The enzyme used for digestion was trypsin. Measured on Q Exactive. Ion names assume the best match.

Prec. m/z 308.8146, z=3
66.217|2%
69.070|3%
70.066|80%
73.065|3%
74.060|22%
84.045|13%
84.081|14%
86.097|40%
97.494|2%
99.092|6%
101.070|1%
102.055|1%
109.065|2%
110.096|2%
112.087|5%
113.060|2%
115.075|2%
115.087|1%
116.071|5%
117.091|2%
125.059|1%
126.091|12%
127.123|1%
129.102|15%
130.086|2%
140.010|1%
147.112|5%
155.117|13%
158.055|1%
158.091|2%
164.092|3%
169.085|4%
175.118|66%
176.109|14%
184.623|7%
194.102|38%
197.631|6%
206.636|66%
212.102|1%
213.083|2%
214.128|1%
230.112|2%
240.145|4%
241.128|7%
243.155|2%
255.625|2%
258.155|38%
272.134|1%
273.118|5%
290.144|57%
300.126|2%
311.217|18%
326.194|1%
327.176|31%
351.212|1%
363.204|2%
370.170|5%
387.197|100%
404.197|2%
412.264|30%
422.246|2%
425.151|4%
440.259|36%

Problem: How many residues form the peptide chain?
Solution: Residues: 7.

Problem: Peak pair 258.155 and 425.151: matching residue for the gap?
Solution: Subtraction gives 166.996, which matches the residue mass of serine (S) with phosphorylation (166.998).

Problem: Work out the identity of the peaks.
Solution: 387.197 y3+; 70.066 immonium P; 175.118 y1+; 290.144 y2+; 86.097 immonium L/I; 258.155 b2+; 194.102 y3++; 440.259 b4-H3PO4+; 327.176 b3-H3PO4+; 74.060 a1+; 241.128 b2-NH3+; 273.118 y2-NH3+; 370.170 y3-NH3+; 112.087 immonium R-NH3; 240.145 b2-H2O+; 425.151 b3+; 164.092 b3-H3PO4++; 363.204 y6-H3PO4++; 158.091 y1-NH3+; 272.134 y2-H2O+

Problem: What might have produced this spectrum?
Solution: TRS[+79.9663]LPDR (confident)

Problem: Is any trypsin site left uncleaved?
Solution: 1 skipped, after R2.

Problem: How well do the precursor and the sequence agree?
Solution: The calculated value is m/z 308.8148, and the resulting error is -0.7 ppm.

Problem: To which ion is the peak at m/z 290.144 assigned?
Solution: m/z 290.144 represents y2+, namely the last 2 residues (DR), charge 1+.